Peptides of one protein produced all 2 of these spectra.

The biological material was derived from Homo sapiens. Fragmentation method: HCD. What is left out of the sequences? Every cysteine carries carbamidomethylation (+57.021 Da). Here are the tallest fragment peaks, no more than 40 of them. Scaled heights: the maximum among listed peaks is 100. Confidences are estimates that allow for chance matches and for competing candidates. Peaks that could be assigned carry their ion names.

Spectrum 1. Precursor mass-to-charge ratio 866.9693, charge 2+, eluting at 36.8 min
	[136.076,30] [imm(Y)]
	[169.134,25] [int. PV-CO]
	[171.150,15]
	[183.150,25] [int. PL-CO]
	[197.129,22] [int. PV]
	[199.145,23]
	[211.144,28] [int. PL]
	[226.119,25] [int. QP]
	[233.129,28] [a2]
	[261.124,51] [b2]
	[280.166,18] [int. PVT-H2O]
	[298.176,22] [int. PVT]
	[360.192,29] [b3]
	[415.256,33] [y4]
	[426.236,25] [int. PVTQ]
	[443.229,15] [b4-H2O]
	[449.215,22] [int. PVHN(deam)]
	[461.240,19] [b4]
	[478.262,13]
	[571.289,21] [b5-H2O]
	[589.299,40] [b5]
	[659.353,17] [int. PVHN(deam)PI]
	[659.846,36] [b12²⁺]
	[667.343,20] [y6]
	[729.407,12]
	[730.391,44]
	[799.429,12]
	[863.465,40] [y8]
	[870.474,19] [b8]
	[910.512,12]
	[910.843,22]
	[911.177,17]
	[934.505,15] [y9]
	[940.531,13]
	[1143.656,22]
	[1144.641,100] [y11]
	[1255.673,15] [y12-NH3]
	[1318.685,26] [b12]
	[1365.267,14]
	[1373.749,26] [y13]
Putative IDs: {"YPVTQPLAPVHN(deam)PISV": "99%"}

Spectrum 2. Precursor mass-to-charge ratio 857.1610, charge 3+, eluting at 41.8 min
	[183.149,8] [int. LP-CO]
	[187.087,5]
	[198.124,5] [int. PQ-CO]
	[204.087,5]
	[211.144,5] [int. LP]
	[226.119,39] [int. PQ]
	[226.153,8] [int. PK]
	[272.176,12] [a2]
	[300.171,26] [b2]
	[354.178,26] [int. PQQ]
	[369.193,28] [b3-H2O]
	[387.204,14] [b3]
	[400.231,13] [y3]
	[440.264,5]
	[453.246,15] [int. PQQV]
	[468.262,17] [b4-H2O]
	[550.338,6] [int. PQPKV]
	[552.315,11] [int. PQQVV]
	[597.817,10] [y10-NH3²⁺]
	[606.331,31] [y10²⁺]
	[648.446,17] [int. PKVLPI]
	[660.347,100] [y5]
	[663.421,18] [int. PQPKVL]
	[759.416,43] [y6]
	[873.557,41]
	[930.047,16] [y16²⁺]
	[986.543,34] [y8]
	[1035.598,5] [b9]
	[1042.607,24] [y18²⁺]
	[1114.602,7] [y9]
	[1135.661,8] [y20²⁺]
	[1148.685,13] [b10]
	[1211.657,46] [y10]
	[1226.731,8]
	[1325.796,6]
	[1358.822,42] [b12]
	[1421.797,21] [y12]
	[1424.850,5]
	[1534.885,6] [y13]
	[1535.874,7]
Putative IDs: {"LWSVPQPKVLPIPQQVVPYPQR": "99%"}

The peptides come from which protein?
Beta-casein (CSN2, P05814).

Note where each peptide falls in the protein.
LWSVPQPKVLPIPQQVVPYPQR (168-189), YPVTQPLAPVHNPISV (211-226).

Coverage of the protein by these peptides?
38/226 residues (17%).